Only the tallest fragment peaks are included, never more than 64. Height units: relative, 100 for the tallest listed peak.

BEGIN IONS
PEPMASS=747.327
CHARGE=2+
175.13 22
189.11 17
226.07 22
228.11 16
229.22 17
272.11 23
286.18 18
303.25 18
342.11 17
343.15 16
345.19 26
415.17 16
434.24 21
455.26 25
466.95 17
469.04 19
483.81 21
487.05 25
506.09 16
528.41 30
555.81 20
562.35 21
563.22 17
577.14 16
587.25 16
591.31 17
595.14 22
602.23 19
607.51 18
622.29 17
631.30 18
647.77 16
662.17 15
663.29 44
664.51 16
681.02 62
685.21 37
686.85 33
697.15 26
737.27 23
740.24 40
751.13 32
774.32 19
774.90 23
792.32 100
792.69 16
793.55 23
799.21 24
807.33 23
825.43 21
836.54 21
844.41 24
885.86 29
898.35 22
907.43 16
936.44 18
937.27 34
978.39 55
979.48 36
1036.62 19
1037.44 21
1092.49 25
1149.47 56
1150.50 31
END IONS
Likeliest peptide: SEQGNWETQMQR
Reliability: 99%
Formula: C60H92N20O23S
Calculated mass: 1492.6365 Da
Backbone bonds with an ion: 9 of 11
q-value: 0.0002
Species: Trichodesmium erythraeum
Precursor neutral mass: 1492.639 Da
Order taken from the database: S1-Q3
Assigned peaks: 175.13 is y1, 189.11 is a2, 303.25 is y2, 345.19 is b3, 434.24 is y3, 562.35 is y4, 663.29 is y5, 685.21 is b6-NH3, 774.32 is y6-H2O, 792.32 is y6, 978.39 is y7, 979.48 is y7 M+1, 1092.49 is y8, 1149.47 is y9, 1150.50 is y9 M+1

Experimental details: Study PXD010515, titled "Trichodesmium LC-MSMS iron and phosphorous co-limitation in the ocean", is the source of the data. Taxonomy: Trichodesmium erythraeum IMS101. The sample: strain: IMS101. For digestion, trypsin was used. Mass spectrometer used: Orbitrap Fusion. Expect fragment mass errors of up to 0.5 m/z.